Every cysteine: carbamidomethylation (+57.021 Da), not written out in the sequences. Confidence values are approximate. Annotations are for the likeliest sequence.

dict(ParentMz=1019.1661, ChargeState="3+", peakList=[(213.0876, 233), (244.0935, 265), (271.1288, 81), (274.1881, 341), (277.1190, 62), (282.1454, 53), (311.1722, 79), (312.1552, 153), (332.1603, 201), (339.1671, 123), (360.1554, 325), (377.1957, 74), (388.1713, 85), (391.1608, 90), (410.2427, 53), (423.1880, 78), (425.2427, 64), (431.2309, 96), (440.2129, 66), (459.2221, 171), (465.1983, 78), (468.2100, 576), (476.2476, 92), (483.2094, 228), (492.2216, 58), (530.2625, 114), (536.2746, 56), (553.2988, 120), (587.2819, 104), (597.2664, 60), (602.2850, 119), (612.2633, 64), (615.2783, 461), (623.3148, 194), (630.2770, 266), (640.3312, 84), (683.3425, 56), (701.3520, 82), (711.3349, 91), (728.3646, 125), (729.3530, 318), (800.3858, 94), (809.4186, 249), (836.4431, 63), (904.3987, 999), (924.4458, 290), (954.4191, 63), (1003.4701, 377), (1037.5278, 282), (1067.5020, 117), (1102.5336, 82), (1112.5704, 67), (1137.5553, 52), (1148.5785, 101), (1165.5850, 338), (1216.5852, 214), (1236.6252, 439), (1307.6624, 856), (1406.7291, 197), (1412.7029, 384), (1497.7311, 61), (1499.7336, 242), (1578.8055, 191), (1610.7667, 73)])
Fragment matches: 377.1957 is y3 +MAR, 492.2216 is y4 +D, 904.3987 is y7 +PWE, 1003.4701 is y8 +V, 1102.5336 is y9 +V, 1216.5852 is y10 +N, 1412.7029 is y12 +PV, 1499.7336 is y13 +S, 282.1454 is b3 +(-17.03)-QIG, 339.1671 is b4 +G, 468.2100 is b5 +E, 615.2783 is b6 +F, 728.3646 is b7 +L, 1610.7667 is y14-NH3, 597.2664 is b6-H2O, 711.3349 is b7-NH3, 311.1722 is a4, 440.2129 is a5, 587.2819 is a6, 244.0935 is int GGE, 312.1552 is int PVD, 391.1608 is int GGEF, 410.2427 is int PVNV, 425.2427 is int PVDI, 553.2988 is int PVDIQ, 640.3312 is int PVDIQS
Top candidate: (-17.03)-QIGGEFLFEPVDIQSPVNVVPWEDMAR
Certainty: 99%
Mass error: -1.1 ppm
Bond coverage: 13 of 26
Taxon: Sordaria macrospora
Precursor neutral mass: 3054.476 Da
Order not shown by the fragments: Q1-G3, F8-Q14, P16-V17, P21-E23, M25-R27

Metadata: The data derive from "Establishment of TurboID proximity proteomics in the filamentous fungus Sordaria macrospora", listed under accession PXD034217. Species: Sordaria macrospora. The sample: material: mycelium; medium: Sordaria Westergaard's medium with 50 nM biotin and 40 mg/L arginine; time: 4 days growth; treatment: biotin boost 10 µM, 30 min; extract: biotin affinity purification (Strep-Tactin). The digest was prepared with trypsin. MS/MS acquired on Q Exactive HF. Fragment peaks have been charge-reduced to 1+ wherever their charge could be determined.